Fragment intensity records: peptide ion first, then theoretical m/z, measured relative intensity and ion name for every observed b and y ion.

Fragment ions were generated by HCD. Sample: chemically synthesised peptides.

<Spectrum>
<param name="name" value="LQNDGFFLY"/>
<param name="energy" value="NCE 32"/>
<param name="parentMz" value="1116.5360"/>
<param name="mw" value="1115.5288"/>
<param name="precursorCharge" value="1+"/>
<mz>182.081 242.150 295.165 356.193 442.234 471.220 528.241 675.310 822.378</mz>
<y>0.038 1.000 0.083 0.269 0.060 0.313 0.085 0.118 0.120</y>
<assignment>"y1" "b2" "y2" "b3" "y3" "b4" "b5" "b6" "b7"</assignment>
</Spectrum>

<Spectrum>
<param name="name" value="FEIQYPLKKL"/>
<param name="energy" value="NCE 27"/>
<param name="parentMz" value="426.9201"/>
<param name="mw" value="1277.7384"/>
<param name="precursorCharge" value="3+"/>
<mz>132.102 260.197 277.118 299.718 381.250 388.292 390.202 445.279 501.376 501.821 518.261 566.342 598.429 681.324 761.492 889.551</mz>
<y>0.074 0.270 0.649 0.176 0.084 0.227 0.123 0.237 0.095 0.618 0.086 0.396 1.000 0.034 0.780 0.248</y>
<assignment>"y1" "y2" "b2" "y5^2" "y6^2" "y3" "b3" "y7^2" "y4" "y8^2" "b4" "y9^2" "y5" "b5" "y6" "y7"</assignment>
</Spectrum>

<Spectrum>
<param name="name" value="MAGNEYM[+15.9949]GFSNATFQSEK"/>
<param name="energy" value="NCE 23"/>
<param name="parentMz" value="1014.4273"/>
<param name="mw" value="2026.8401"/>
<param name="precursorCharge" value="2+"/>
<mz>147.113 203.085 276.155 363.187 374.149 491.246 503.192 638.314 666.255 739.362 763.335 810.399 813.291 827.856 870.312 884.878 913.388 924.442 948.907 1011.474 1017.380 1104.412 1158.543 1215.564 1218.455 1289.493 1362.599 1390.540 1525.663 1537.609 1654.705 1665.667</mz>
<y>0.125 0.031 0.149 0.512 0.210 0.454 0.369 0.439 0.234 0.459 0.069 0.213 0.281 0.035 0.084 0.150 0.757 0.312 0.190 1.000 0.329 0.099 0.180 0.885 0.077 0.176 0.508 0.109 0.369 0.087 0.072 0.063</y>
<assignment>"y1" "b2" "y2" "y3" "b4" "y4" "b5" "y5" "b6" "y6" "y13^2" "y7" "b7" "y14^2" "b8" "y15^2" "y16^2" "y8" "y17^2" "y9" "b9" "b10" "y10" "y11" "b11" "b12" "y12" "b13" "y13" "b14" "y14" "b15"</assignment>
</Spectrum>

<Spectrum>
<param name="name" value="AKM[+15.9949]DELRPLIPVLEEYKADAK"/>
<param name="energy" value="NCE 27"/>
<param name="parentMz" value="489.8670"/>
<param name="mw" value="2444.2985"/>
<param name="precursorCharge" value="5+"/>
<mz>147.113 200.139 218.150 333.177 348.190 404.214 412.711 421.559 430.718 477.232 479.245 532.309 533.774 535.787 583.309 584.318 591.244 592.329 631.835 640.855 690.389 695.372 811.453 824.415 860.429 953.457 1066.542 1070.566</mz>
<y>0.055 0.057 0.227 0.013 0.067 0.040 0.021 0.396 0.032 0.045 0.074 0.027 0.358 1.000 0.122 0.029 0.013 0.655 0.562 0.028 0.041 0.037 0.013 0.079 0.019 0.053 0.082 0.019</y>
<assignment>"y1" "b2" "y2" "y3" "y6^2" "y4" "y7^2" "y11^3" "b7^2" "y8^2" "b8^2" "y5" "y9^2" "b9^2" "y10^2" "b15^3" "b5" "b10^2" "y11^2" "b11^2" "b12^2" "y6" "b14^2" "y7" "b7" "y8" "y9" "b9"</assignment>
</Spectrum>

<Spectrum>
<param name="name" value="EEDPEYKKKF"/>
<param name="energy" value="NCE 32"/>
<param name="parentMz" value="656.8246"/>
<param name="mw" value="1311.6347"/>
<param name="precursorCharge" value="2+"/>
<mz>166.086 259.092 294.181 374.119 470.269 527.782 550.371 574.285 713.434 763.278 842.477 939.530 1019.468 1054.557</mz>
<y>0.056 0.095 0.237 0.090 1.000 0.092 0.094 0.250 0.188 0.054 0.068 0.470 0.062 0.102</y>
<assignment>"y1" "b2" "y2" "b3" "y7^2" "y8^2" "y4" "b9^2" "y5" "b6" "y6" "y7" "b8" "y8"</assignment>
</Spectrum>

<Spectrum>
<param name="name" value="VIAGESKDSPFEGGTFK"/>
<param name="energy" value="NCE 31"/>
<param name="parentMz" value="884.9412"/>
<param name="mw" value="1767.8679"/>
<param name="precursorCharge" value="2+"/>
<mz>147.113 213.160 284.197 294.181 341.218 395.229 452.250 470.261 509.272 557.293 606.798 638.314 650.314 685.388 714.836 743.346 778.865 785.383 800.415 835.407 882.436 887.447 969.468 1084.495 1212.589 1260.611 1299.622 1428.664 1475.701 1485.686 1556.723</mz>
<y>0.203 0.748 0.170 0.320 0.091 0.137 0.132 0.107 0.448 0.050 0.052 0.219 0.156 0.042 0.059 0.226 1.000 0.080 0.207 0.234 0.623 0.140 0.546 0.551 0.207 0.052 0.440 0.078 0.043 0.187 0.331</y>
<assignment>"y1" "b2" "b3" "y2" "b4" "y3" "y4" "b5" "y5" "b6" "y11^2" "y6" "y12^2" "b7" "y13^2" "y14^2" "y15^2" "y7" "b8" "y16^2" "y8" "b9" "y9" "y10" "y11" "b12" "y12" "y13" "b15" "y14" "y15"</assignment>
</Spectrum>

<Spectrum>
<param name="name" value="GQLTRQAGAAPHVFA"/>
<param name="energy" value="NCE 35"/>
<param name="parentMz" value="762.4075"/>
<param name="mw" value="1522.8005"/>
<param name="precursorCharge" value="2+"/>
<mz>186.087 299.171 378.212 400.219 406.722 442.241 473.251 477.759 526.286 556.320 570.303 594.815 644.349 684.379 717.884 755.416 812.437 883.474 954.512 1051.564 1188.623 1225.644</mz>
<y>0.060 0.014 0.010 0.004 0.027 0.097 0.020 0.089 0.070 0.033 0.034 0.277 0.036 0.017 0.006 0.032 0.044 0.181 1.000 0.054 0.037 0.005</y>
<assignment>"b2" "b3" "b7^2" "b4" "b8^2" "b9^2" "y4" "b10^2" "b11^2" "b5" "y5" "b12^2" "b13^2" "b6" "b14^2" "b7" "b8" "b9" "b10" "b11" "b12" "y12"</assignment>
</Spectrum>

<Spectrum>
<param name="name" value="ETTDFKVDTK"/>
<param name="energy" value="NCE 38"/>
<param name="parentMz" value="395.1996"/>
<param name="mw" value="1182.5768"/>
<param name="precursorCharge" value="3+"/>
<mz>147.113 231.098 248.160 295.679 363.187 369.213 411.206 426.727 462.256 477.251 590.351 737.419 852.446 953.494</mz>
<y>0.434 0.014 1.000 0.022 0.277 0.065 0.008 0.025 0.380 0.016 0.243 0.081 0.031 0.008</y>
<assignment>"y1" "b2" "y2" "y5^2" "y3" "y6^2" "b7^2" "y7^2" "y4" "y8^2" "y5" "y6" "y7" "y8"</assignment>
</Spectrum>

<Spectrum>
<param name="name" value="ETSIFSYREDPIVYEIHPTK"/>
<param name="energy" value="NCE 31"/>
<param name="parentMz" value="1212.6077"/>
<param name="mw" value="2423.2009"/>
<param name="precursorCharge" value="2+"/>
<mz>147.113 345.213 482.272 595.356 769.380 850.912 915.433 1040.505 1196.667 1228.548 1438.685 1537.753 1829.859 1942.943</mz>
<y>0.129 0.857 0.312 0.133 0.222 0.085 0.104 0.269 0.319 1.000 0.128 0.190 0.427 0.402</y>
<assignment>"y1" "y3" "y4" "y5" "b13^2" "b14^2" "b15^2" "b17^2" "y10" "b10" "b12" "b13" "b15" "b16"</assignment>
</Spectrum>

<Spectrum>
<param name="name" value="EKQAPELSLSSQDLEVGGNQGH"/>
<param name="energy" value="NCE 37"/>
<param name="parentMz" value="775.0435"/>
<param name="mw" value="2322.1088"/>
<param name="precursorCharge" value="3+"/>
<mz>156.077 213.098 228.104 258.145 285.125 341.157 386.203 455.200 457.241 512.221 513.236 554.293 569.243 668.311 683.336 707.346 796.420 797.354 883.452 910.438 996.536 1025.465 1083.568 1240.555 1413.686</mz>
<y>0.505 0.469 0.041 0.119 0.047 0.137 0.116 0.108 0.177 0.215 0.089 0.017 1.000 0.604 0.059 0.017 0.078 0.224 0.073 0.133 0.062 0.106 0.042 0.018 0.046</y>
<assignment>"y1" "y2" "y4^2" "b2" "y6^2" "y3" "b3" "y4" "b4" "y5" "y10^2" "b5" "y6" "y7" "b6" "b13^2" "b7" "y8" "b8" "y9" "b9" "y10" "b10" "y12" "b13"</assignment>
</Spectrum>

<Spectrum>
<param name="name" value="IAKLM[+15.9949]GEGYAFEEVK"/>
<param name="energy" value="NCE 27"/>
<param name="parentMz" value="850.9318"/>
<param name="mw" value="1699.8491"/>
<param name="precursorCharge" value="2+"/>
<mz>147.113 185.128 246.181 313.223 375.224 426.307 504.266 573.343 651.335 663.824 694.824 722.372 728.345 758.871 777.879 794.390 816.428 885.435 942.457 979.492 1050.529 1071.499 1128.521 1197.597 1275.556 1326.640 1388.640 1455.682 1554.751</mz>
<y>0.166 0.024 0.223 0.149 0.094 0.419 0.106 0.207 0.119 0.074 0.021 0.145 0.106 1.000 0.034 0.348 0.022 0.028 0.275 0.065 0.075 0.079 0.496 0.068 0.377 0.035 0.284 0.135 0.027</y>
<assignment>"y1" "b2" "y2" "b3" "y3" "b4" "y4" "b5" "y5" "b12^2" "y12^2" "y6" "b13^2" "y13^2" "b14^2" "y14^2" "b8" "y7" "y8" "b9" "b10" "y9" "y10" "b11" "y11" "b12" "y12" "b13" "b14"</assignment>
</Spectrum>

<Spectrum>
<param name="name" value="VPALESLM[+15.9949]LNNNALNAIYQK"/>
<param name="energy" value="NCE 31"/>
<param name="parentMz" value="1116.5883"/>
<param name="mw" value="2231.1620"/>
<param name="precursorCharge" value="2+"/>
<mz>147.113 197.128 268.166 275.171 381.250 438.235 510.292 551.319 597.324 622.356 710.408 736.399 849.483 857.444 920.520 970.528 1034.563 1067.054 1084.571 1148.606 1198.614 1262.649 1375.733 1522.768 1635.852 1681.858 1722.884</mz>
<y>0.100 0.276 0.361 0.137 0.208 1.000 0.475 0.240 0.147 0.285 0.185 0.418 0.216 0.192 0.163 0.140 0.150 0.184 0.357 0.155 0.115 0.443 0.364 0.272 0.141 0.167 0.153</y>
<assignment>"y1" "b2" "b3" "y2" "b4" "y3" "b5" "y4" "b6" "y5" "b7" "y6" "y7" "b8" "y8" "b9" "y9" "y19^2" "b10" "y10" "b11" "y11" "y12" "y13" "y14" "b16" "y15"</assignment>
</Spectrum>

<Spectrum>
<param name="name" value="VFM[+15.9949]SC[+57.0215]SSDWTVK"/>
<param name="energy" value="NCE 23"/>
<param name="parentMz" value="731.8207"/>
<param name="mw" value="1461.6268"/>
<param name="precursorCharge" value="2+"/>
<mz>147.113 246.181 247.144 347.229 394.180 481.212 533.308 608.752 641.242 648.335 682.286 735.367 822.399 930.333 982.430 1069.462 1116.412 1216.497 1316.529 1363.566</mz>
<y>0.138 0.063 0.280 0.138 0.357 0.088 0.105 1.000 0.085 0.053 0.562 0.113 0.357 0.063 0.289 0.823 0.053 0.424 0.046 0.014</y>
<assignment>"y1" "y2" "b2" "y3" "b3" "b4" "y4" "y10^2" "b5" "y5" "y11^2" "y6" "y7" "b8" "y8" "y9" "b9" "y10" "b11" "y11"</assignment>
</Spectrum>

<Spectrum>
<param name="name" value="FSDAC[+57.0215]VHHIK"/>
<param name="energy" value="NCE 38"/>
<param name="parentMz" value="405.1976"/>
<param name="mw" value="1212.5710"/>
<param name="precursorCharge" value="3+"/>
<mz>147.113 260.197 397.211 397.256 534.240 534.315 633.383 793.414 864.451</mz>
<y>1.000 0.252 0.134 0.674 0.192 0.598 0.277 0.214 0.129</y>
<assignment>"y1" "y2" "y6^2" "y3" "b9^2" "y4" "y5" "y6" "y7"</assignment>
</Spectrum>